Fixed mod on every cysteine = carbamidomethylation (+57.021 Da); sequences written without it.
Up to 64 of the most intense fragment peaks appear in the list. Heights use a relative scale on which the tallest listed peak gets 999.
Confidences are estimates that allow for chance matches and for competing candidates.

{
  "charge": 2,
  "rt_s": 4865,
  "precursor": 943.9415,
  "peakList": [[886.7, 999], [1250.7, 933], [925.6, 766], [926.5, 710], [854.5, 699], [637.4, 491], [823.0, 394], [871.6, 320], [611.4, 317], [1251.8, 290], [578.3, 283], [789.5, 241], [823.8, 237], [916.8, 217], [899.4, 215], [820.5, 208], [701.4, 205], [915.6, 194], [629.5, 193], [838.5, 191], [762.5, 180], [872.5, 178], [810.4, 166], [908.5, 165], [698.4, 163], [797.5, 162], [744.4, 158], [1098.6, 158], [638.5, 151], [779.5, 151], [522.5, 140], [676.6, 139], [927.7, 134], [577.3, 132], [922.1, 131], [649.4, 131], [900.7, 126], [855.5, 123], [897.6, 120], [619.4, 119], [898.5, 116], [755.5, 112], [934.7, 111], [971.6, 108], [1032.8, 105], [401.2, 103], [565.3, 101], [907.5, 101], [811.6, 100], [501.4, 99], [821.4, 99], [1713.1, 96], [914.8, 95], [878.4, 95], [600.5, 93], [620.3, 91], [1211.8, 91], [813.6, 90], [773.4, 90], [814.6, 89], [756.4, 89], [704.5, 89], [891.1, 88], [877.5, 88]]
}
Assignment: DRYSDFANEIGFAPER (prob. 99%)
Mods: none; Formula: C83H119N23O28; Theoretical neutral mass: 1885.8595 Da; Matched intensity: 30%; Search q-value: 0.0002; Protein: Type IV major pilin protein PilA (pilA, Q59589); Protein's organism: Myxococcus xanthus; Precursor neutral mass: 1885.868 Da; Order not shown by the fragments: R2-S4, F6-A7, N8-E9, G11-A13, P14-R16
Ions assigned:
y3 401.2
y6 676.6
y7 789.5
y9 1032.8
y11 1250.7
y15++ 886.7
b4 522.5
b5 637.4
b9 1098.6
b7-NH3 838.5
y5 or b5-H2O 619.4
b5 M+1 638.5
y11 M+1 1251.8

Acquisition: The specimen is from Myxococcus xanthus DK 1622. Proteomics of Myxococcus xanthus colony boundaries formed between wild-type DK1622 and the incompatible immunity mutant ΔMXAN_0049 on agar plates. Cells from the boundary zone are compared with cells from non-boundary interaction zones (DK1622 against DK1622 and ΔMXAN_0049 against ΔMXAN_0049), with three biological replicates each. Recorded for this sample: strain: DK1622; material: colony cells from interaction zone; medium: CTT agar (1.5%); pairing: wild type with wild type (non-boundary); genotype: wild type. The digest was prepared with trypsin. Acquisition details: instrument LTQ Orbitrap Velos, fragmentation CID. The fragment scans are low resolution (about ±0.5 m/z).